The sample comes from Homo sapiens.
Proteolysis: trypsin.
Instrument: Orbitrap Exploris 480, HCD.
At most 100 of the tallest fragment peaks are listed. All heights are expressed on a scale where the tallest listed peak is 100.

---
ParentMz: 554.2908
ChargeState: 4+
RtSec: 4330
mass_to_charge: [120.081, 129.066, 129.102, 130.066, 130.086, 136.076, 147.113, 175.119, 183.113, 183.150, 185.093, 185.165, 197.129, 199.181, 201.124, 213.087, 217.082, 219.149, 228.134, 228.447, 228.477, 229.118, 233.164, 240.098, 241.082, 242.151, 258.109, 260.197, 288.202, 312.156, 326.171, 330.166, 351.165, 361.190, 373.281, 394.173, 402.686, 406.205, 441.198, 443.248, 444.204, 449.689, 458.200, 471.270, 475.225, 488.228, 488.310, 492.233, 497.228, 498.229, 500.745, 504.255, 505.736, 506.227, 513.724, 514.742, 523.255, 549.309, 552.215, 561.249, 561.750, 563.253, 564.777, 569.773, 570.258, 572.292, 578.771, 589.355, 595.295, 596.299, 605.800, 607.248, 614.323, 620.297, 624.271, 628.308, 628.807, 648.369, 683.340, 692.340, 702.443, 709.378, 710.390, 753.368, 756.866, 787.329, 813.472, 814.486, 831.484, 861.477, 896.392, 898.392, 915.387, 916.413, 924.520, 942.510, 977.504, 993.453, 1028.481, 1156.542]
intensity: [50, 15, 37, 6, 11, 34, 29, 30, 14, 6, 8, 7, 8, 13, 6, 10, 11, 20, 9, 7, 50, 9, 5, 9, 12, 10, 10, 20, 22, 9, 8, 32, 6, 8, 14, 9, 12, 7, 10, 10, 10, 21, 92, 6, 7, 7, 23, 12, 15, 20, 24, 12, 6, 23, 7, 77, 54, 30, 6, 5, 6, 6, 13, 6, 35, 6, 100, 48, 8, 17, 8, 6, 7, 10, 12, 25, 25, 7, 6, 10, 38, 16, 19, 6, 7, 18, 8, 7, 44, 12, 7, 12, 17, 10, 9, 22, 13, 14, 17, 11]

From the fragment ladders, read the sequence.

Precursor at m/z 554.2908 and 4+, hence neutral mass 2213.134 Da.

Here is the y series, read from the C-terminus and starting from water plus a proton (19.018):
y1 147.113: +128.095 = K
y2 260.197: +113.084 = L/I
y3 373.281: +113.084 = L/I
y4 488.310: +115.029 = D
y5 589.355: +101.045 = T
y6 702.443: +113.088 = L/I
y7 831.484: +129.041 = E
Taking the last y ion from MH+ leaves 1382.66 = residues not identified by this step

b-ion series, N-terminus onward, starting at 1.007 (a proton):
b 624.271: +623.264 = residues not identified by this step
b 787.329: +163.058 = Y
b 915.387: +128.058 = Q
b 1028.481: +113.094 = L/I
b 1156.542: +128.061 = Q

Across the two ladders, b 1156.542 to the complement of y 831.484: 227.12 = a gap consistent with A + R, or L/I + N, or Q + V

Putting the steps together: <623.264>YQLQ<227.12>ELTDLLK. This is not a full sequence. L = Leu or Ile.

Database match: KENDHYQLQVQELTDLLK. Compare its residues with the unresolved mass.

623.264 = KENDH (calculated 623.266)
227.12 = VQ (calculated 227.127)
Calculated mass 2213.133 Da; observed 2213.134 Da.

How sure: 99%
Ions assigned: 129.10 is y1-18 | 130.09 is y1-17 | 136.08 is imm Y | 147.11 is y1 | 201.12 is int(DL-28) | 217.08 is int(TD) | 228.13 is int(QV) | 229.12 is int(DL) | 240.10 is int(QE-18) | 242.15 is int(QL) | 258.11 is int(QE) | 260.20 is y2 | 312.16 is int(LTD-18) | 330.17 is int(LTD) | 373.28 is y3 | 394.17 is b6(2+) | 443.25 is int(LTDL) | 449.69 is b7-17(2+) | 458.20 is b7(2+) | 471.27 is y8-18(2+) | 488.31 is y4 | 505.74 is b8-18(2+) | 506.23 is b8-17(2+) | 514.74 is b8(2+) | 569.77 is b9-18(2+) | 570.26 is b9-17(2+) | 578.77 is b9(2+) | 589.36 is y5 | 607.25 is b5-17 | 624.27 is b5 | 628.31 is b10(2+) | 628.81 is b10(2+) M+1 | 683.34 is b11-18(2+) | 692.34 is b11(2+) | 702.44 is y6 | 756.87 is b12(2+) | 787.33 is b6 | 813.47 is y7-18 | 831.48 is y7 | 915.39 is b7 | 942.51 is y8-17 | 1028.48 is b8 | 1156.54 is b9